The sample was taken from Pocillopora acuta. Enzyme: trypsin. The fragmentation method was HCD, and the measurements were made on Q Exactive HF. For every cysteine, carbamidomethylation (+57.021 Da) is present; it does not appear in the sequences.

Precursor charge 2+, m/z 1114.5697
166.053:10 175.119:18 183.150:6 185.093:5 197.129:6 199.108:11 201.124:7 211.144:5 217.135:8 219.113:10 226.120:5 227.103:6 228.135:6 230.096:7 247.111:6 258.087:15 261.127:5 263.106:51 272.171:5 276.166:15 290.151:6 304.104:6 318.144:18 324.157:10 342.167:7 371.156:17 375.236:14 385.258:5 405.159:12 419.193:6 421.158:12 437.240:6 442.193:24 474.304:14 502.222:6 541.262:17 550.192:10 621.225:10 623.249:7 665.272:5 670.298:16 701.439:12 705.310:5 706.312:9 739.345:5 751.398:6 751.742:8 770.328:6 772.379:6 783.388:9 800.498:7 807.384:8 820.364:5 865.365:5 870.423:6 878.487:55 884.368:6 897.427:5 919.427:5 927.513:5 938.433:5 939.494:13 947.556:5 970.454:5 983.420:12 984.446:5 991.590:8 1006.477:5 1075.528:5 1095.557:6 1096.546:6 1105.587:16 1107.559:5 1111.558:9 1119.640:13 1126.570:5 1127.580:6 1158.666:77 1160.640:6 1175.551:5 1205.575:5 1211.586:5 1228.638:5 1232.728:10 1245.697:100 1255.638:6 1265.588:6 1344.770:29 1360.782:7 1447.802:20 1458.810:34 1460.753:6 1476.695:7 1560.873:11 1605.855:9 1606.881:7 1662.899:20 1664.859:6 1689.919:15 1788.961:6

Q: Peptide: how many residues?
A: Its length is 20 residues.

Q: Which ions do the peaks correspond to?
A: y1 = 175.119, b2 = 219.113, y2 = 276.166, b3 = 290.151, y3 = 375.236, b4 = 419.193, y4 = 474.304, b6 = 623.249, y6 = 701.439, b7 = 770.328, y7 = 800.498, b8-CH4SO = 820.364, b8 = 884.368, b9-CH4SO = 919.427, b9 = 983.420, y10 = 1158.666, y11 = 1245.697, y12 = 1344.770, y13 = 1458.810, y15 = 1662.899

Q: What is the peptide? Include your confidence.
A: AFAEM(ox)GFNVSPNFVNIVVTR
Conf.: 0.90
Not ruled out: none